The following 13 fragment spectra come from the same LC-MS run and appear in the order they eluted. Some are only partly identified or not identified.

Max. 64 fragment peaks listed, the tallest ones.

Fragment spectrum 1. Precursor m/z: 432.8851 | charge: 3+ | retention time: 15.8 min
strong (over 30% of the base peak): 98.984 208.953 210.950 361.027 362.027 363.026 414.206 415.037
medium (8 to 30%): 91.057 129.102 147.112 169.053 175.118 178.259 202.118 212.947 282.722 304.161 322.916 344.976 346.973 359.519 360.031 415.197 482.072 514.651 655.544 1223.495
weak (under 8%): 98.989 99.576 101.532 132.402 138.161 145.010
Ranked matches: no confident match

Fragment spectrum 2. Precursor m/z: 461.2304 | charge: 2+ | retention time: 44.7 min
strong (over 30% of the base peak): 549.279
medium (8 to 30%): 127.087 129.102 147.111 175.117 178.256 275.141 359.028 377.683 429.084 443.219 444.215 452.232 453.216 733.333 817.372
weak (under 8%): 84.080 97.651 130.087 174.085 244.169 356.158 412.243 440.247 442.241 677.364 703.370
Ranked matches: no confident match

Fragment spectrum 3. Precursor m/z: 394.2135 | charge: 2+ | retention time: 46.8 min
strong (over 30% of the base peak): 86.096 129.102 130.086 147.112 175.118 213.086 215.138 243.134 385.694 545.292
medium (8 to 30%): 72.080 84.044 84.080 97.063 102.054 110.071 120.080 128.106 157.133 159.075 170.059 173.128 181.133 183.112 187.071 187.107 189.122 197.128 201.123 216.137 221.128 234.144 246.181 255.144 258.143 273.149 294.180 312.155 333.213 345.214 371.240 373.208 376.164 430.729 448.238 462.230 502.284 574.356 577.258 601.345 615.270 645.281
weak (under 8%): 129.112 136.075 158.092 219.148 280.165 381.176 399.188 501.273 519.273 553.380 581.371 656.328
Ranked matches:
1. LEPDVSK | favoured, 80%
Identified fragments:
  147.112 y1
  234.144 y2
  333.213 y3
  448.238 y4
  545.292 y5
  273.149 y5^2
  243.134 b2
  129.102 y1-H2O
  130.086 y1-NH3
  216.137 y2-H2O
  656.328 y6-H2O
  215.138 a2
  187.107 internal VS
  213.086 internal PD
  312.155 internal PDV
  399.188 internal PDVS
  72.080 imm. V
  84.044 imm. E-H2O
  84.080 imm. K-NH3
  86.096 imm. L/I
  102.054 imm. E

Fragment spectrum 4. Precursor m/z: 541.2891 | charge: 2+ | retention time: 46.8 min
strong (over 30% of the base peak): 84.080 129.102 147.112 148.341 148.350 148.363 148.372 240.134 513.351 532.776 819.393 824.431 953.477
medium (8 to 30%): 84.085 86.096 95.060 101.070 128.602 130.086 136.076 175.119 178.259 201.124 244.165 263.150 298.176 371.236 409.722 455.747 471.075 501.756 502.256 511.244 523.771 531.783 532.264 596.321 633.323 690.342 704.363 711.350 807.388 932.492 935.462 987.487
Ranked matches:
1. KEIDFC[+71.0371]KK | probable, 90%
Identified fragments:
  147.112 y1
  596.321 y4
  711.350 y5
  824.431 y6
  953.477 y7
  633.323 b5
  935.462 b7
  129.102 y1-H2O
  130.086 y1-NH3
  240.134 b2-H2O
  532.776 precursor-NH3^2
  84.080 imm. K-NH3
  86.096 imm. L/I

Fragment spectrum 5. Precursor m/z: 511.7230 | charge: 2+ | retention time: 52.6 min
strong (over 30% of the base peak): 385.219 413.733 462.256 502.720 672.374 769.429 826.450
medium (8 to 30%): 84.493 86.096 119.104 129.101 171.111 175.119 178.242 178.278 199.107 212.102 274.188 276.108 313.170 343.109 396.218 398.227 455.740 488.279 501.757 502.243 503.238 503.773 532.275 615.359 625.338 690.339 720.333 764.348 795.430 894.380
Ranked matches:
1. QC[+71.0371]GMEEVR | probable, 90%
Identified fragments:
  175.119 y1
  274.188 y2
  532.275 y4
  720.333 y6
  894.380 y7
  385.219 y3-H2O
  343.109 b3-NH3
  502.720 precursor-H2O^2

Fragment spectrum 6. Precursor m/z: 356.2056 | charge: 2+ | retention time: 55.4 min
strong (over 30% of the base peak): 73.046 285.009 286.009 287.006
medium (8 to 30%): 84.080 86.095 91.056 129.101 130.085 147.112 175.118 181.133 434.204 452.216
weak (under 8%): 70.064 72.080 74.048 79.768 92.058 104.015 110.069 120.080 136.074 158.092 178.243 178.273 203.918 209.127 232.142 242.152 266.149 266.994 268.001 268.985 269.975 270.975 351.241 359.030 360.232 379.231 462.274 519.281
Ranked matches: no confident match

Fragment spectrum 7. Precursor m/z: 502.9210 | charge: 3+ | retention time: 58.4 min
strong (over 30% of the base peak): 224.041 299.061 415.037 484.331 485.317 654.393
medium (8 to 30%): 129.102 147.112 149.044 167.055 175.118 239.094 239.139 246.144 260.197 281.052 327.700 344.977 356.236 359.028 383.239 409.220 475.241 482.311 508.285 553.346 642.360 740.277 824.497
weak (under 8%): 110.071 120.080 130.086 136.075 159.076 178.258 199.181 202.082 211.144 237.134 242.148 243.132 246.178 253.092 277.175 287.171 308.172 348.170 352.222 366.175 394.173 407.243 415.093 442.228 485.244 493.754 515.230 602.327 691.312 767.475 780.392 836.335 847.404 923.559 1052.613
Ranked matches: none found

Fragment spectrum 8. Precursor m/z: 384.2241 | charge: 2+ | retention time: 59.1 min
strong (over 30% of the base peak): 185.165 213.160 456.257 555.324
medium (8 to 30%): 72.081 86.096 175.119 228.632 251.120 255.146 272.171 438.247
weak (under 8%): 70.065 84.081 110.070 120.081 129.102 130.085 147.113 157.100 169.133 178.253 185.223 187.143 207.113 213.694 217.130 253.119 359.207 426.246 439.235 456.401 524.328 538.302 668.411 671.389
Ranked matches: none found

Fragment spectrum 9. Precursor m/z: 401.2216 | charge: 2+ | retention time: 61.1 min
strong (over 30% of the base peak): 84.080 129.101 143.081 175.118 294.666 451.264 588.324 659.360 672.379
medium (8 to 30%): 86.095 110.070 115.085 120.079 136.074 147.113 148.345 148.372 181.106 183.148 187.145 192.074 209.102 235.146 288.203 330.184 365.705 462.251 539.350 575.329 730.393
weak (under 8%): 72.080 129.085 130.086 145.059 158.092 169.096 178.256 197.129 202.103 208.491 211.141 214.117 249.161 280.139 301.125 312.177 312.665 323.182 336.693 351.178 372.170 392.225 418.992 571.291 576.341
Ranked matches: no reliable match

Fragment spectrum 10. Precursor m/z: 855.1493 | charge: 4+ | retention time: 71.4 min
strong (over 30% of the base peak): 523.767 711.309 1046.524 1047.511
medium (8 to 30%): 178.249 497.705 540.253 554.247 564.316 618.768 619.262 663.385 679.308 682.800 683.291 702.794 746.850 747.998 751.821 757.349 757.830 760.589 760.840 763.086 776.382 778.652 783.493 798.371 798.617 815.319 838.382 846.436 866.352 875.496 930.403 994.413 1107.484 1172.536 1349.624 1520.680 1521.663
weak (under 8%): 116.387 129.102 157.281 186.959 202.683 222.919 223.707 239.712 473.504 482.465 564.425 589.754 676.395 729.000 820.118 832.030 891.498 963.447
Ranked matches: unassigned

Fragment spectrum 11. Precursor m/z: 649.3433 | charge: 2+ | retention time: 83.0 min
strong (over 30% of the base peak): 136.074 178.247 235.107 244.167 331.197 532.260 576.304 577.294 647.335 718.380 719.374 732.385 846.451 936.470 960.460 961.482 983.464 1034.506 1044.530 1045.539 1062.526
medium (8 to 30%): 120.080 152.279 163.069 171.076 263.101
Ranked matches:
1. SFFLLNLNDSK | outside chance, 30%
Identified fragments:
  576.304 y5
  235.107 b2
  120.080 imm. F

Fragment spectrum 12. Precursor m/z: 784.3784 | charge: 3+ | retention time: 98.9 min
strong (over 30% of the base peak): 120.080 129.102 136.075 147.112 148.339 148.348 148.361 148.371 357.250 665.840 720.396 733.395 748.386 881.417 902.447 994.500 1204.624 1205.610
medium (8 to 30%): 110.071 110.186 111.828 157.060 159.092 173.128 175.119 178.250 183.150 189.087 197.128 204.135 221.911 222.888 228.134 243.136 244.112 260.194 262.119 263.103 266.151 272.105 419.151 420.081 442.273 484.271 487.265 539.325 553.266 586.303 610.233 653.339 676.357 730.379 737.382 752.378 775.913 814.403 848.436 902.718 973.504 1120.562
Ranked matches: unknown

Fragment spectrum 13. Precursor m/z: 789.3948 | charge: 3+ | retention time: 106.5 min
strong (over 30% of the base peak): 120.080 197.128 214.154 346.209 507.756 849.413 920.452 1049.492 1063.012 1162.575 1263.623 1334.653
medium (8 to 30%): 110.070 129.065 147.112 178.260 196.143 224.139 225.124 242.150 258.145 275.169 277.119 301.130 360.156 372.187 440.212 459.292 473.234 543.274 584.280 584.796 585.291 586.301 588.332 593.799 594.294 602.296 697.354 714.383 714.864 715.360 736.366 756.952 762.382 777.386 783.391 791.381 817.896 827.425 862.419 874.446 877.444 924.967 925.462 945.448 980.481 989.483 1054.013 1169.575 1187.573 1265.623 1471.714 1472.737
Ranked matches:
1. QIFETIYHATLEASC[+71.0371]ELAQK | probable, 90%
Identified fragments:
  147.112 y1
  275.169 y2
  346.209 y3
  459.292 y4
  588.332 y5
  762.382 y6
  849.413 y7
  920.452 y8
  1049.492 y9
  1162.575 y10
  1263.623 y11
  1334.653 y12
  1471.714 y13
  736.366 y13^2
  817.896 y14^2
  874.446 y15^2
  924.967 y16^2
  989.483 y17^2
  1063.012 y18^2
  242.150 b2
  258.145 y2-NH3
  980.481 y17-H2O^2
  1054.013 y18-H2O^2
  224.139 b2-H2O
  225.124 b2-NH3
  372.187 b3-NH3
  714.383 b6-H2O
  715.360 b6-NH3
  877.444 b7-H2O
  507.756 b8-H2O^2
  543.274 b9-H2O^2
  1187.573 b10-NH3
  593.799 b10-H2O^2
  594.294 b10-NH3^2
  714.864 b12-H2O^2
  945.448 b16-H2O^2
  214.154 a2
  783.391 precursor-H2O^3
  277.119 internal FE
  301.130 internal YH
  110.070 imm. H
  120.080 imm. F
  925.462 y16^2 iso1

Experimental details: Sample conditions: organism: Saccharomyces cerevisiae. The proteins were cleaved with trypsin. The fragmentation method was HCD.